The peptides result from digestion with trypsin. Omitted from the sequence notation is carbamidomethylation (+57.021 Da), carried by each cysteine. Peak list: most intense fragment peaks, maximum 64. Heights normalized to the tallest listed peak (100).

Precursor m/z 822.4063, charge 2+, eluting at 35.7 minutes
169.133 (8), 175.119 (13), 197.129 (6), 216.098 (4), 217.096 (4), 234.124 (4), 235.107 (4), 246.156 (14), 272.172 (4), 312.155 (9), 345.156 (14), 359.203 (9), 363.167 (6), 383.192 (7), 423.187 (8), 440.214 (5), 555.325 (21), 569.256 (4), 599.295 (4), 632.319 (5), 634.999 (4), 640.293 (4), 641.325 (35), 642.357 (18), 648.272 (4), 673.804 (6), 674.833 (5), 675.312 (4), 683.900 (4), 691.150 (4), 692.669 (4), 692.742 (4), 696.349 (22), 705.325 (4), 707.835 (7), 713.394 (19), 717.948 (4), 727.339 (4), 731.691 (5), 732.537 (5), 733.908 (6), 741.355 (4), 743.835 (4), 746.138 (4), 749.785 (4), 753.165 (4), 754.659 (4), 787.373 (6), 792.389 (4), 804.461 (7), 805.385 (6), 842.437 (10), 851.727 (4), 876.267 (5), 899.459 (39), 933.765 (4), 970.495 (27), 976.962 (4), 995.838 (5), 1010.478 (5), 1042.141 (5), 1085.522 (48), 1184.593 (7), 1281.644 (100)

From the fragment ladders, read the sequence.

Precursor m/z 822.4063, charge 2+, neutral mass 1642.798 Da.

y series, C-terminal residue first, counted from water plus a proton (19.018):
y1 175.119: +156.101 = R
y2 272.172: +97.053 = P
y3 359.203: +87.031 = S
y5 555.325: +196.122 = a gap consistent with P + V
y6 642.357: +87.032 = S
y7 713.394: +71.037 = A
y8 842.437: +129.043 = E
y9 899.459: +57.022 = G
y10 970.495: +71.036 = A
y11 1085.522: +115.027 = D
y12 1184.593: +99.071 = V
y13 1281.644: +97.051 = P
Subtract the last y ion from the whole peptide (MH+): 362.16 = a gap that this step does not resolve

Reading from the N-terminal end, the b series starts at a proton (1.007):
b2 235.107: +234.100 = a gap consistent with A + Y, or F + S, or H + P
b3 363.167: +128.060 = Q

Partial sequence: <gap 234.100>QPVDAGEAS<gap 196.122>SPR.

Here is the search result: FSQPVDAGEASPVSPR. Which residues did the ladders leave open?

234.100: FS, 234.100 by calculation
196.122: PV, 196.121 by calculation
Calculated mass 1642.795 Da; observed 1642.798 Da.

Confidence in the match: 99%
Marked peaks: 169.13 is internal PV-28; 175.12 is y1; 197.13 is internal PV; 216.10 is internal SQ; 217.10 is b2-18; 235.11 is b2; 272.17 is y2; 312.16 is internal PVD; 345.16 is b3-18; 359.20 is y3; 363.17 is b3; 383.19 is internal PVDA; 440.21 is internal QPVD; 555.33 is y5; 569.26 is internal PVDAGE; 632.32 is y13-18^2+; 641.33 is y13^2+; 642.36 is y6; 696.35 is y14-18^2+; 713.39 is y7; 727.34 is b7-18; 842.44 is y8; 899.46 is y9; 970.50 is y10; 1085.52 is y11; 1184.59 is y12; 1281.64 is y13